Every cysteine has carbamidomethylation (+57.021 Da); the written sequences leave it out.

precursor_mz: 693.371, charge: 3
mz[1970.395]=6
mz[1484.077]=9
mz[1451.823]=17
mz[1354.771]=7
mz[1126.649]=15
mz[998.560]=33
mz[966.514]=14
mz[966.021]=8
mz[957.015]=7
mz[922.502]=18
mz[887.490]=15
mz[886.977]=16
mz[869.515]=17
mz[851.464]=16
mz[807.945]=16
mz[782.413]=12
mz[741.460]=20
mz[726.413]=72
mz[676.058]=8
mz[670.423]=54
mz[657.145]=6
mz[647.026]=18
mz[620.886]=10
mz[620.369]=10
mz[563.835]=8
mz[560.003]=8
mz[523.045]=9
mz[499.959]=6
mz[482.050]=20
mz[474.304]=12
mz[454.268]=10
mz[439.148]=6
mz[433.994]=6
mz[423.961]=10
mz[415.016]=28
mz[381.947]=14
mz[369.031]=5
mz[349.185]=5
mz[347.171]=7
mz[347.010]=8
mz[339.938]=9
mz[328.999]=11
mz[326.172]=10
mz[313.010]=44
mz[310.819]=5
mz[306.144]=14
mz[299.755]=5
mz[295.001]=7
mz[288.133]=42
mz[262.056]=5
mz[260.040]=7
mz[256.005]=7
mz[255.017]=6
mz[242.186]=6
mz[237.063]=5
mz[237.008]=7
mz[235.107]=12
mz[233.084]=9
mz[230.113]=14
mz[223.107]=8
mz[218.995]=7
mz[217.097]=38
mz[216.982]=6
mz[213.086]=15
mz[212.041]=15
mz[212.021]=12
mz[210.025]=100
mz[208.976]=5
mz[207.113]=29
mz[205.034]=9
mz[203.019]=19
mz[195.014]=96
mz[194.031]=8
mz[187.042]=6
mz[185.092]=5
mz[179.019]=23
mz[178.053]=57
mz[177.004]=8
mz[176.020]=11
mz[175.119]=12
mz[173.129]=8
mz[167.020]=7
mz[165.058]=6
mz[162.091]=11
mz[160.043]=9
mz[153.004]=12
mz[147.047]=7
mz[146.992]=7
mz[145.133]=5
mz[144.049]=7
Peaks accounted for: y1 175.119; y4 474.304; y6 670.423; y7 741.460; y8 869.515; y9 998.560; y10 1126.649; y10^2 563.835; y11^2 620.369; y12 1354.771; y13 1451.823; y13^2 726.413; y14^2 807.945; y15^2 851.464; y16^2 886.977; y17^2 922.502; y18^2 966.021; b2 235.107; b3 306.144; y18-H2O^2 957.015; b2-H2O 217.097; b3-H2O 288.133; a2 207.113; int(SAA) 230.113; int(PDL) 326.172; int(PDLK) 454.268; y18^2 M+1 966.514
Best match: FSAASYPDLKEQAPVSVLR, 99%
Explained intensity: 39%
Cleavages seen: 15 of 18
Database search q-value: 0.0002
Residues the ladder does not order: P14-V15, S16-L18

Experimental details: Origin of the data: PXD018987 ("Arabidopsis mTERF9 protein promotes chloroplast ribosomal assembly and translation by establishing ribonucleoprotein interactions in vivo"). organism=Arabidopsis thaliana. Proteolytic enzyme: trypsin. Spectra from Q Exactive.